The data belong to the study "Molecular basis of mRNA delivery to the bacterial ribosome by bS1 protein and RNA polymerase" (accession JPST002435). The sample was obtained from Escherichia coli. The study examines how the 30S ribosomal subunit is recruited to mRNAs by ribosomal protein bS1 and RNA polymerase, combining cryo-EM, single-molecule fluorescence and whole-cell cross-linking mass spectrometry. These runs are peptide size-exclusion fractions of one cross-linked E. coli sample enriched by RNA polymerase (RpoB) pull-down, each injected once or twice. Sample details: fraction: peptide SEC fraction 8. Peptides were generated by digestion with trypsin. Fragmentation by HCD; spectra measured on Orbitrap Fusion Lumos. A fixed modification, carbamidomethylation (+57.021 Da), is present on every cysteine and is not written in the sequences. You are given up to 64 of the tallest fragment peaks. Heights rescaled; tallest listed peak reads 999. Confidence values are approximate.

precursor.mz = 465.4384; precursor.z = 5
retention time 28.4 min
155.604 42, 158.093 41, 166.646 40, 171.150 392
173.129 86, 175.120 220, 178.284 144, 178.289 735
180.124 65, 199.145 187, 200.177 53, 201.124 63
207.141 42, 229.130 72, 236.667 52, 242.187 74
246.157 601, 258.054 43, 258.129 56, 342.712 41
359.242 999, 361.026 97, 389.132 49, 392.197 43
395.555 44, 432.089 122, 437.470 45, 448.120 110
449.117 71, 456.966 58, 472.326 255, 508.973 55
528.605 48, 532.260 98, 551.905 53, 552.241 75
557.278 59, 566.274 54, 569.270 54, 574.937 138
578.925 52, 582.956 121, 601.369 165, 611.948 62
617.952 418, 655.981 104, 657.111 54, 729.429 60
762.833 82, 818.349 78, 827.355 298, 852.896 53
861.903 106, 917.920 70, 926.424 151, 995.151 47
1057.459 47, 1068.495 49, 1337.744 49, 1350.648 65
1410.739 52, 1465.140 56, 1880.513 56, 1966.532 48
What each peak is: 175.12 -> y1, 246.16 -> y2, 359.24 -> y3, 180.12 -> y3^2+, 472.33 -> y4, 236.67 -> y4^2+, 601.37 -> y5, 199.15 -> b2, 861.90 -> b15^2+, 574.94 -> b15^3+, 926.42 -> b16^2+, 617.95 -> b16^3+, 158.09 -> y1-NH3, 229.13 -> y2-NH3, 852.90 -> b15-H2O^2+, 171.15 -> a2
Match: VVMSNHDFHKTPEAEEIIAR (high)
Molecular formula: C101H159N29O32S
Monoisotopic mass: 2322.1427 Da
Precursor error: +5.6 ppm
Share of listed intensity explained: 49%
Cleavages seen: 6 of 19
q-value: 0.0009
Source protein: 3-dehydroquinate dehydratase (aroD, Q8X5X7)
Position in protein: 138-157